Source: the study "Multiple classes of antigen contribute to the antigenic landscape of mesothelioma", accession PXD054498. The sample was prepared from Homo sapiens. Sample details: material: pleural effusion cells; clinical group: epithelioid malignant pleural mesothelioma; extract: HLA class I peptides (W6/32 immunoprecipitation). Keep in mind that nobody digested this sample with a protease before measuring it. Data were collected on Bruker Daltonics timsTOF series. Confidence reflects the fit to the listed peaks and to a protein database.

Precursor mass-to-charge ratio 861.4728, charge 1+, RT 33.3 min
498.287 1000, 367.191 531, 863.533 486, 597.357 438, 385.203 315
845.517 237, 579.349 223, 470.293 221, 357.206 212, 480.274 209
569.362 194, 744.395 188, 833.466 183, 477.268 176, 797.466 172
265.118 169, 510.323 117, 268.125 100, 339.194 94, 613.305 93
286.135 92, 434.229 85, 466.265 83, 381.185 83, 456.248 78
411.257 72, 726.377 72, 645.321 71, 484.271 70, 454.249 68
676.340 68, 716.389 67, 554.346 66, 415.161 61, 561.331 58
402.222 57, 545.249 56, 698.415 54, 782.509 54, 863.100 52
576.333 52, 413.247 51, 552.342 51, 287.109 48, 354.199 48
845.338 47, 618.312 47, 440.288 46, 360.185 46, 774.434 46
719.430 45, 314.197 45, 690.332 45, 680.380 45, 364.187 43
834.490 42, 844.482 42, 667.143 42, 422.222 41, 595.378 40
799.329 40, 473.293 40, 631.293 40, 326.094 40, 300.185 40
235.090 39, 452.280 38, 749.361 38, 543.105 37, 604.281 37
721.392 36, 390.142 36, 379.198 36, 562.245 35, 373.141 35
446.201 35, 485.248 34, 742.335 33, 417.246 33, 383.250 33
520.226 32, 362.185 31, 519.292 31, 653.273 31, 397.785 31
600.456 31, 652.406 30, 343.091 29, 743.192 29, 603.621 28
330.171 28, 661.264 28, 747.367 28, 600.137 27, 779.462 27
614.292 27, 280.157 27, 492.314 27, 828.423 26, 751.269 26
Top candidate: SPTVIVM[Oxidation]V, probability 0.99
Modifications: oxidation on M7
Formula: C38H68N8O12S
Explained intensity: 53%
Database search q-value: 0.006
Observed mass: 860.466 Da
Residues the ladder does not order: P2-T3
Ions assigned: 265.118 -> y2, 286.135 -> b3, 300.185 -> y3-CH4SO, 357.206 -> a4, 360.185 -> internal-IVM[Oxidation], 364.187 -> y3, 367.191 -> b4-H2O, 385.203 -> b4, 411.257 -> internal-PTVI, 470.293 -> a5, 477.268 -> y4, 480.274 -> b5-H2O, 498.287 -> b5, 510.323 -> internal-PTVIV, 569.362 -> a6, 576.333 -> y5, 579.349 -> b6-H2O, 597.357 -> b6, 680.380 -> b7-CH4SO, 716.389 -> a7, 726.377 -> b7-H2O, 744.395 -> b7, 774.434 -> y7, 797.466 -> precursor-CH4SO